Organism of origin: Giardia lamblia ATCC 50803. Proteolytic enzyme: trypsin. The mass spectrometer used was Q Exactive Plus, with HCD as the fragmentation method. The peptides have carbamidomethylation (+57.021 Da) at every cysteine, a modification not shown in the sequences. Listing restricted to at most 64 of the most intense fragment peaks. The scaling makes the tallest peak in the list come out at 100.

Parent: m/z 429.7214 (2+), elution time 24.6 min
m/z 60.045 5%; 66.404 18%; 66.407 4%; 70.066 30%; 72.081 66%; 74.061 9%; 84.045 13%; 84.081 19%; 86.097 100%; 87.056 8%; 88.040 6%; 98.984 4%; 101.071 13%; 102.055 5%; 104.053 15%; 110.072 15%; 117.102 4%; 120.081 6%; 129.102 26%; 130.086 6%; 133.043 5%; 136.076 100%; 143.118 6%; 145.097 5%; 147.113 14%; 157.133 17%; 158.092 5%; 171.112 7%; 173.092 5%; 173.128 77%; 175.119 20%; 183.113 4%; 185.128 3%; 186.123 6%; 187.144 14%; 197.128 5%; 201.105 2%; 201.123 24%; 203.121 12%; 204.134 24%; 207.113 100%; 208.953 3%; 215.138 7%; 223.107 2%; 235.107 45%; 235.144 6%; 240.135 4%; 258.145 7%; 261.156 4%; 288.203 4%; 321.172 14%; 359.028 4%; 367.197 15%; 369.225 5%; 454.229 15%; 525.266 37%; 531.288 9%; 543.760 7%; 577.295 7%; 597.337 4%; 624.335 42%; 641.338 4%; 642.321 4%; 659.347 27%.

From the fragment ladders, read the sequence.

The precursor sits at m/z 429.7214 with charge 2+, so the neutral mass is 857.428 Da.

Starting from water plus a proton (19.018), the y series reads from the C-terminus:
y1 147.113: +128.095 = K
y2 204.134: +57.021 = G
y3 367.197: +163.063 = Y
y4 454.229: +87.032 = S
y5 525.266: +71.037 = A
y6 624.335: +99.069 = V
Interval from the last y ion to the full peptide (MH+): 234.10 = a gap, perhaps A + Y, or F + S, or H + P

The steps fix <gap 234.10>VASYGK, where a mass stands for residues that they leave open.

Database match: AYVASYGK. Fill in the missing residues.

AY weighs 234.100, for the gap of 234.10.
Its calculated mass is 857.428 Da, and the precursor gives 857.428.

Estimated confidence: 0.99
Annotated peaks: 147.113 y1; 204.134 y2; 367.197 y3; 454.229 y4; 525.266 y5; 624.335 y6; 235.107 b2; 129.102 y1-H2O; 130.086 y1-NH3; 186.123 y2-H2O; 207.113 a2; 143.118 int VA-CO; 171.112 int VA; 240.135 int VAS-H2O; 258.145 int VAS; 60.045 S immonium; 72.081 V immonium; 84.081 K-NH3 immonium; 136.076 Y immonium